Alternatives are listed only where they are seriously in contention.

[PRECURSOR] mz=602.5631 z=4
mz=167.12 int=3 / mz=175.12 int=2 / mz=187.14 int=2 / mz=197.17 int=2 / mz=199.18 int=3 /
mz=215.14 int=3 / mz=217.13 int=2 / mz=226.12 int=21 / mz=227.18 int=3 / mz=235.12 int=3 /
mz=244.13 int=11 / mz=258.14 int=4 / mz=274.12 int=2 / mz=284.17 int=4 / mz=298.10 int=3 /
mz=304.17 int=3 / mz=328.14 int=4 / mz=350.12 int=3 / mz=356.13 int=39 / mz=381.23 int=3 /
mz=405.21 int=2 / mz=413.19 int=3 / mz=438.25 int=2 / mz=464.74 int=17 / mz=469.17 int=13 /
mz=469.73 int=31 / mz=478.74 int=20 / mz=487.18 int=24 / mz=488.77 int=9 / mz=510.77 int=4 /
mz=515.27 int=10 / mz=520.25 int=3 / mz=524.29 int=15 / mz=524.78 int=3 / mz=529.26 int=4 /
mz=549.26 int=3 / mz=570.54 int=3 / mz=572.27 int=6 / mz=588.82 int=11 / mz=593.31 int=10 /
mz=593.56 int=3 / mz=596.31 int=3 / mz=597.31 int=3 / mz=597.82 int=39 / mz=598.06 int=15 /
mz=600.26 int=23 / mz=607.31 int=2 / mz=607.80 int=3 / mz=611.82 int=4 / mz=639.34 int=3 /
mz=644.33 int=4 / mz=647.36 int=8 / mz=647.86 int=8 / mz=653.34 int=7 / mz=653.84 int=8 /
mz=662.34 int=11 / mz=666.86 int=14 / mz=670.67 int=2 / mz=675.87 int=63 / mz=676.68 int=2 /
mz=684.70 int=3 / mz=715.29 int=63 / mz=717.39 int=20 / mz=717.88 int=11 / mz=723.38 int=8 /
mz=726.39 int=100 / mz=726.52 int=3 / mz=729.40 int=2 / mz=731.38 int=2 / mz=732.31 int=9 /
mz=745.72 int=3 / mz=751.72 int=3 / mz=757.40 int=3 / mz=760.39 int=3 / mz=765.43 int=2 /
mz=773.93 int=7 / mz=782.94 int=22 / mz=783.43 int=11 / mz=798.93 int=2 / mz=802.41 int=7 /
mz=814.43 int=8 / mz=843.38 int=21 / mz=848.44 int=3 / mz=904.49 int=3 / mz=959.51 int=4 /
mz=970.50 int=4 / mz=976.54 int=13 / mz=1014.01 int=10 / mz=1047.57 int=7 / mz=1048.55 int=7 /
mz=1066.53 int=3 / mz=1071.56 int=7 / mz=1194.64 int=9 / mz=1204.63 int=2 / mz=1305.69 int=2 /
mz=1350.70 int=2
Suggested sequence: HW(diox)MLDKLTGVFAPRPSTGPHK, probability 90%
Calculated mass: 2406.2267 Da | Precursor error: -1.4 ppm | Matched intensity: 76% | Bonds covered: 16 of 20 | Source protein: Small ribosomal subunit protein eS4 (Rps4x, P62702) | Organism: Mus musculus | Neutral mass: 2406.223 Da | Order not shown by the fragments: P13-R14, P15-T17, H20-K21
Peak identities:
726.39: y14++
675.87: y13++
715.29: b5
597.82: y11++
356.13: b2
469.73: b7-H2O++
487.18: b3
600.26: b4
782.94: y15++
843.38: b6
717.39: y14-H2O++
478.74: b7++
598.06: parent-H2O++++
524.29: y10++
666.86: y13-H2O++
469.17: b3-H2O
976.54: y9
717.88: y14-NH3++
244.13: int(DK)
588.82: y11-H2O++
1014.01: b18++
488.77: y9++
1194.64: y11
723.38: y7
647.86: y12++ isotope
647.36: y12++
1047.57: y10
773.93: y15-H2O++
572.27: a4
284.17: y2
328.14: a2
529.26: b8++
258.14: int(TGV)
959.51: y9-NH3
904.49: y17++
381.23: y3
235.12: int(PH)
304.17: int(GVF)
215.14: int(LT)
350.12: int(W(diox)M)
549.26: b9-NH3++
520.25: b8-H2O++
413.19: b6-H2O++
684.70: y19+++
757.40: y20+++
405.21: int(TGVF)
187.14: int(LT-CO)
438.25: y4
607.31: b10++

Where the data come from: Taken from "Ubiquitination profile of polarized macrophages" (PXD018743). The sample was sourced from Mus musculus. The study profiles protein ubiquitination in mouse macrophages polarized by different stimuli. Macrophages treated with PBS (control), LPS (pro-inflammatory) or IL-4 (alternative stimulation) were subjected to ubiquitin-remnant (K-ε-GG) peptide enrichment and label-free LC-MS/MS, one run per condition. Sample conditions: material: macrophages; treatment: lipopolysaccharide; extract: K-ε-GG ubiquitin remnant peptide enrichment. Protease used: trypsin. MS/MS on Q Exactive, fragmentation by HCD.